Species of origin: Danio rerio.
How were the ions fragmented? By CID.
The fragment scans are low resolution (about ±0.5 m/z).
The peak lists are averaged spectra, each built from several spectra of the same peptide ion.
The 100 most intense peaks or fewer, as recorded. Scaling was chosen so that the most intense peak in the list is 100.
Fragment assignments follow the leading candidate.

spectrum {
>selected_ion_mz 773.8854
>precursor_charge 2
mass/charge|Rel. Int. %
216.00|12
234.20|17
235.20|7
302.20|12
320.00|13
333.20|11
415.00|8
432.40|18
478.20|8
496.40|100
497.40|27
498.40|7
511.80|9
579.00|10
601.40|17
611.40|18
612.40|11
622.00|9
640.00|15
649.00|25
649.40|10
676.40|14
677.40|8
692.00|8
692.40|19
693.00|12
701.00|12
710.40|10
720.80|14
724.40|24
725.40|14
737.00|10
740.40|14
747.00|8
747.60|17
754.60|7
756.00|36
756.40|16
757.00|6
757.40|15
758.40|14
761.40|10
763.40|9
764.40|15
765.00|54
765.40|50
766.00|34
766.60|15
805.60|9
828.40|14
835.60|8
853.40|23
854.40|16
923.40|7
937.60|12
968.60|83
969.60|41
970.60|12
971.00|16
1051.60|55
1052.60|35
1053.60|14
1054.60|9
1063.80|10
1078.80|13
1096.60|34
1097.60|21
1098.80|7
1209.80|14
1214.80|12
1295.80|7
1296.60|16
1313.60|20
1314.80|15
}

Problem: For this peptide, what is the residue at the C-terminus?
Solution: It is lysine (K).

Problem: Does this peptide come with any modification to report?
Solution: No modification to report.

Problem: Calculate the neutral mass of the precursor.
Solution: 1545.756 Da, from (m/z − 1.00728) × 2.

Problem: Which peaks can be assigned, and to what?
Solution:
y(4) 496.40
y(8) 968.60
b(9) 1051.60
parent-18(2+) 765.00
y(8) iso1 969.60
b(9) iso1 1052.60
y(9) 1096.60
y(4) iso1 497.40
y(6) 724.40
y(7) 853.40
y(9) iso1 1097.60
b(11) 1313.60
y(5) 611.40
y(2) 234.20
y(7) iso1 854.40
y(11) or b(11)-17 1296.60
y(6) iso1 725.40
b(6)-18 676.40
y(10) 1209.80
b(10) 1214.80
y(3) 333.20
b(11)-18 1295.80

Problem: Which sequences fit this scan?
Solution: YSSLKDELDYVSK [0.99]

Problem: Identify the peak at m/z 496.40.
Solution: Peak m/z 496.40 -> y(4): the last 4 residues (YVSK), charge 1+.